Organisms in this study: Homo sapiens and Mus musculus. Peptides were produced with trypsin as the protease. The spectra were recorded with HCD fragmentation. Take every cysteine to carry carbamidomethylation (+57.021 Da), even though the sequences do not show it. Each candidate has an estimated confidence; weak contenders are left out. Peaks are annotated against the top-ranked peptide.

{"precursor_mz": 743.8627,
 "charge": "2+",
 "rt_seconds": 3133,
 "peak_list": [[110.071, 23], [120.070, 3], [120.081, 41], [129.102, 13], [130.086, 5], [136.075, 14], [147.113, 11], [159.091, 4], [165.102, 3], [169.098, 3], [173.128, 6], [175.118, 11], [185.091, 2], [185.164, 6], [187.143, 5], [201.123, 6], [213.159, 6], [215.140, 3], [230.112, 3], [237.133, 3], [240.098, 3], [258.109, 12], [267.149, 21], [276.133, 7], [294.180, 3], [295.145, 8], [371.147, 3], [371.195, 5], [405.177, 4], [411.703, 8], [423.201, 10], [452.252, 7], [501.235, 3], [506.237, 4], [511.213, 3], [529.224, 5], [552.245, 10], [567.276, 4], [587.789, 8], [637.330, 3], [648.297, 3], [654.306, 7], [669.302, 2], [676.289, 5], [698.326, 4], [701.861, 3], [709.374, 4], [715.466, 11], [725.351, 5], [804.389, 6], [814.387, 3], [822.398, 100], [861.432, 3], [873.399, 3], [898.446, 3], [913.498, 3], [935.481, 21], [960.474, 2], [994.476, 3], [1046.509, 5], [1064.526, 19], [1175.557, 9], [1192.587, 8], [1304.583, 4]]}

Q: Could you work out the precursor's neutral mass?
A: It comes to 1485.711 Da, via (m/z − 1.00728) × 2.

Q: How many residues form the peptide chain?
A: Length: 13 residues.

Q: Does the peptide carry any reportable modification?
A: No modifications to list.

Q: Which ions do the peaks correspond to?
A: 147.113 (y1 +K), 294.180 (y2 +F), 452.252 (y4 +SA), 567.276 (y5 +D), 654.306 (y6 +S), 725.351 (y7 +A), 822.398 (y8 +P), 411.703 (y8 2+), 935.481 (y9 +L), 1064.526 (y10 +E), 1192.587 (y11 +Q), 295.145 (b2 +FF), 423.201 (b3 +Q), 552.245 (b4 +E), 129.102 (y1-H2O), 130.086 (y1-NH3), 804.389 (y8-H2O), 1046.509 (y10-H2O), 587.789 (y11-H2O 2+), 648.297 (b5-NH3), 267.149 (a2), 169.098 (int PA), 230.112 (int QE-CO), 240.098 (int QE-H2O), 258.109 (int QE), 276.133 (int FQ), 371.195 (int QEL), 405.177 (int FQE), 529.224 (int PASDSA), 120.081 (immonium F)

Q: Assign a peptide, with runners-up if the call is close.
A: FFQELPASDSAFK (prob. 99%)

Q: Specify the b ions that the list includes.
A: b2, b3 and b4.